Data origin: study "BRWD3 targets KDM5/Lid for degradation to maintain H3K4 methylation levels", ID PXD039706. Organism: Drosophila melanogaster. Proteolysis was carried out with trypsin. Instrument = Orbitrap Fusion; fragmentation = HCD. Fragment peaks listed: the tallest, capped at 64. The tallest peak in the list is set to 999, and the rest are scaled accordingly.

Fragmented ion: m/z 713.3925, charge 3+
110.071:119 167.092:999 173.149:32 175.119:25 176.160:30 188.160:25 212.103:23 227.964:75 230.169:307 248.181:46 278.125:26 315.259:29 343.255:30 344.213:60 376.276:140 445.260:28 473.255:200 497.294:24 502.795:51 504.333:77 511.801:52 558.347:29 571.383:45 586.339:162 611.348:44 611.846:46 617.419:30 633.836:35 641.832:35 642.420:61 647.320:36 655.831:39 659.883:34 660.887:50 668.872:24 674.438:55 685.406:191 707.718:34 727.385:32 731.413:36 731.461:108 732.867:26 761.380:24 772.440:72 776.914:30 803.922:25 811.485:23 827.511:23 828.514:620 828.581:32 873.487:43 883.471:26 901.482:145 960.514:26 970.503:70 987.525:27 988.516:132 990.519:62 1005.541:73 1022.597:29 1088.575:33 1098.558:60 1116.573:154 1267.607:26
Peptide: (tmt)-NEIVSESQH(cam)PGGLQK(tmt) (probable, 90%)
PTMs: a TMT 6/10/11-plex tag on the N-terminus, carbamidomethylation on H9 and a TMT 6/10/11-plex tag on K15
Formula: C86[13C]8H154N24[15N]2O30
Backbone bonds with an ion: 14 of 14
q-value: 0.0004
Order taken from the database: none
Peak identities: 376.276 = y1; 504.333 = y2; 617.419 = y3; 674.438 = y4; 731.461 = y5; 828.514 = y6; 1022.597 = y7; 511.801 = y7^2; 727.385 = y11^2; 776.914 = y12^2; 344.213 = b1; 473.255 = b2; 586.339 = b3; 685.406 = b4; 772.440 = b5; 901.482 = b6; 988.516 = b7; 1116.573 = b8; 655.831 = b9^2; 732.867 = b11^2; 761.380 = b12^2; 811.485 = y6-NH3; 883.471 = b6-H2O; 970.503 = b7-H2O; 1098.558 = b8-H2O; 647.320 = b9-NH3^2; 445.260 = a2; 558.347 = a3; 873.487 = a6; 960.514 = a7; 1088.575 = a8; 707.718 = precursor-NH3^3; 212.103 = int. PGG; 110.071 = imm. H; 230.169 = tag ion